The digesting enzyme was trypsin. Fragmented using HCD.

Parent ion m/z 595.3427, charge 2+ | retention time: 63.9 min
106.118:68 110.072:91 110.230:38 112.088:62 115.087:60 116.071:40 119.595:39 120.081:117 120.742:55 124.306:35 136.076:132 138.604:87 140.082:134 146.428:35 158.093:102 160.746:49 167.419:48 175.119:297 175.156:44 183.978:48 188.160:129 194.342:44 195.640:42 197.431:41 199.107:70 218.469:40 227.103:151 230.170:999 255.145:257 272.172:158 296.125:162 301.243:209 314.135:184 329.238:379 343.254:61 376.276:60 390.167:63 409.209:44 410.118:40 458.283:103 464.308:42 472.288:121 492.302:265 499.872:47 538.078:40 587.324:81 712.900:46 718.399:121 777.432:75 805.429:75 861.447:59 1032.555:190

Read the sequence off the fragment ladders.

The precursor sits at m/z 595.3427 with charge 2+, so the neutral mass is 1188.671 Da.

y ladder, starting at 19.018 for water plus a proton, read from the C-terminus:
y1 175.119: +156.101 = R
y2 272.172: +97.053 = P
y4 472.288: +200.116 = a gap that could be L/I + S, or T + V
y? 861.447: +389.159 = residues left unassigned
Remaining mass between the last y ion and MH+: 328.23 = V with the terminal +229.16

b ladder, starting at 1.007 for a proton, read from the N-terminus:
b1 329.238: +328.231 = V with the terminal +229.16
b2 492.302: +163.064 = Y
b4 718.399: +226.097 = a gap that could be E + P
b5 805.429: +87.030 = S
Final b -> MH+ less water: 366.24 = residues left unassigned

Given the precursor mass, the b ion at 805.429 and the y ion at 272.172 break bonds that are 113.08 apart: L/I

These singly charged ions give only part of the sequence: (tmt)-VY[226.097 Da]SLPR. Leu and Ile weigh the same, so both are written L.

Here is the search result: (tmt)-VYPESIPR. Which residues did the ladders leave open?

Gap 226.097 -> PE (226.095)
The whole peptide comes to 1188.671 Da, against 1188.671 measured.

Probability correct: 99%
Peak assignments:
- 112.09: imm(R-NH3)
- 136.08: imm(Y)
- 158.09: y1-NH3
- 175.12: y1
- 230.17: intact tag
- 255.15: y2-NH3
- 272.17: y2
- 296.13: int(PES-H2O)
- 301.24: a1
- 314.14: int(PES)
- 329.24: b1
- 390.17: int(YPE)
- 464.31: a2
- 472.29: y4
- 492.30: b2
- 718.40: b4
- 777.43: a5
- 805.43: b5
- 861.45: y7